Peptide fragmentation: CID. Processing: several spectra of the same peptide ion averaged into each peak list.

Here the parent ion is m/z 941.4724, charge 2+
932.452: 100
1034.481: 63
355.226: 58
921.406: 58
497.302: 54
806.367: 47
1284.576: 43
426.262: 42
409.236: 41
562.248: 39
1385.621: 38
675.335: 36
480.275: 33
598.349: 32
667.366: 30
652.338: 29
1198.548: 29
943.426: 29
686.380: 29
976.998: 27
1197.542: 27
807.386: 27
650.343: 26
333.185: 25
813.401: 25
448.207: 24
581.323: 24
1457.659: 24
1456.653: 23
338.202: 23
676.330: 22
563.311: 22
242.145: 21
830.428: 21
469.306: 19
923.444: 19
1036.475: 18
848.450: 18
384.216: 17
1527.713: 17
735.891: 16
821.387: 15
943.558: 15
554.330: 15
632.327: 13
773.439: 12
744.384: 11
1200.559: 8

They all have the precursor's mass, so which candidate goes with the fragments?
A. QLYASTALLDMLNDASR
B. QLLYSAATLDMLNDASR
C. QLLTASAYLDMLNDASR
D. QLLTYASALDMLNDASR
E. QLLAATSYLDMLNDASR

Candidate E.

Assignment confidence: firm
Labelled peaks:
b2 242.145
y3 333.185
b3-17 338.202
b3 355.226
b4-17 409.236
b4 426.262
y4 448.207
a5 469.306
b5-17 480.275
b5 497.302
y5 562.248
b6-17 581.323
b6 598.349
b7-18 667.366
y6 675.335
y6 isotope 676.330
y7 806.367
b8-18 830.428
b8 848.450
y8 921.406
parent-18^2 932.452
y9 1034.481
y10 1197.542
y10 isotope 1198.548
y11 1284.576
y12 1385.621
y13 1456.653
y13 isotope 1457.659
y14 1527.713